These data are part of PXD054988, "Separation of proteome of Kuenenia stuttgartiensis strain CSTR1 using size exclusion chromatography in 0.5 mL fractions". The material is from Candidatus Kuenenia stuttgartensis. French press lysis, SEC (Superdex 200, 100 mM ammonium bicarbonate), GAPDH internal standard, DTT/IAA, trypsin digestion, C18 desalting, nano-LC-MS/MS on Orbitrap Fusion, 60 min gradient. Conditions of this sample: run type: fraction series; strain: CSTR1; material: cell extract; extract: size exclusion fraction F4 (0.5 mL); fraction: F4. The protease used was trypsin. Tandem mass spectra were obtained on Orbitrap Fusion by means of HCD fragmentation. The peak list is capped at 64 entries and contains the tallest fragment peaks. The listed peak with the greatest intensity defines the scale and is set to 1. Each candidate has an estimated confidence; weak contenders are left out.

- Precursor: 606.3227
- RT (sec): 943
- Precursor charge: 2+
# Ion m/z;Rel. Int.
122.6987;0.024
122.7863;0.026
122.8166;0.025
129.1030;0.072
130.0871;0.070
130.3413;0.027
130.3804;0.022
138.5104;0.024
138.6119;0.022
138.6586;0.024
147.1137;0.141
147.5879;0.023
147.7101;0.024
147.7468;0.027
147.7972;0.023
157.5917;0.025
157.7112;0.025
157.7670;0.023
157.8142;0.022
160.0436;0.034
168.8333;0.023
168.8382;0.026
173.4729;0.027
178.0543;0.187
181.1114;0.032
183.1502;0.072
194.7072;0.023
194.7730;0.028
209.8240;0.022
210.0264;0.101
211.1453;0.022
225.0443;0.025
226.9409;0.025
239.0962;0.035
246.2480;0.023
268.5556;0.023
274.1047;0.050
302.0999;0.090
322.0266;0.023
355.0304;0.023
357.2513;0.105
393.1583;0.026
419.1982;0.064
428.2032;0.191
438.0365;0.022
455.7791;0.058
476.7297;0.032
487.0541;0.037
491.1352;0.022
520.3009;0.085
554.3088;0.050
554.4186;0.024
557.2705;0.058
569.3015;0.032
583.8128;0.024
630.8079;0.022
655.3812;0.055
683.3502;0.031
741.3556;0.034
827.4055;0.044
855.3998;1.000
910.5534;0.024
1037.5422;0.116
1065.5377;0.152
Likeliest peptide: [Carbamidomethyl]-DEVRPSNPIK
Conf.: 0.75
Also possible: D[Carbamidomethyl]EVRPSNPIK, 0.15
The fragments leave the site open.
Identified fragments, assuming the first: y1-H2O = 129.10; y1-NH3 = 130.09; y1 = 147.11; int. PI-CO = 183.15; int. PI = 211.15; a2 = 274.10; b2 = 302.10; y3 = 357.25; b7-H2O++ = 419.20; b7++ = 428.20; y8++ = 455.78; b8++ = 476.73; y9++ = 520.30; b4 = 557.27; y6 = 655.38; b6 = 741.36; a7 = 827.41; b7 = 855.40; y8 = 910.55; a9 = 1037.54; b9 = 1065.54